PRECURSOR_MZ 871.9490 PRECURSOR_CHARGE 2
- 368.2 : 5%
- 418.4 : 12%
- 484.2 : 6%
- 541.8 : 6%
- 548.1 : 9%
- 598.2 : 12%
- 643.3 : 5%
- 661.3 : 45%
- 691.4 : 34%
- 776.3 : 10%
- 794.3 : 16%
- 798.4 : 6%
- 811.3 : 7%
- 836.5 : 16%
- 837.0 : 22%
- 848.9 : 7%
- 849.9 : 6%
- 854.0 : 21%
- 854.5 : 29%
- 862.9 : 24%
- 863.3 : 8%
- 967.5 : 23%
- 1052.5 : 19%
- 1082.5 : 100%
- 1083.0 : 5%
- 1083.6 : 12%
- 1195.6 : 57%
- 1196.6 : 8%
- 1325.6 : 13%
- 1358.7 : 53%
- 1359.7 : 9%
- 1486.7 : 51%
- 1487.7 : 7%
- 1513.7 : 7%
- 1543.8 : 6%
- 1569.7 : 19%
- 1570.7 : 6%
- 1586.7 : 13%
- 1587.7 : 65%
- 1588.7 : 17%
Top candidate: (+304.21)-LGTDYIDLYQTH
Confidence: 0.99
Monoisotopic mass: 1741.8848 Da; Mass error: -0.8 ppm; Matched intensity: 79%; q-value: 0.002; Protein: L-fuco-beta-pyranose dehydrogenase (KY5_6304c, A0A291QIB2); Protein positions: 109-120; Species: Streptomyces formicae; Measured neutral mass: 1741.883 Da; Peptide ends: one end was not made by the enzyme
What each peak is:
mz,ion
548.1,y4
661.3,y5
776.3,y6
1052.5,y8
1325.6,y11
418.4,b1
691.4,b4
854.5,b5
967.5,b6
1082.5,b7
1195.6,b8
1358.7,b9
1486.7,b10
1587.7,b11
368.2,y3-NH3
643.3,y5-H2O
836.5,b5-H2O
1569.7,b11-H2O
862.9,parent-H2O^2
1196.6,b8 isotope
1359.7,b9 isotope
1487.7,b10 isotope
1588.7,b11 isotope

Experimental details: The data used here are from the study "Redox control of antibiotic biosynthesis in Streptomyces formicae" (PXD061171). The sample was taken from Streptomyces formicae. Recorded for this sample: material: whole-cell biomass; medium: SFM agar; time: 5 days growth. Cleavage enzyme: trypsin. MS2 spectra: CID, acquired on Orbitrap Eclipse. MS2 resolution: low (0.5 m/z tolerance).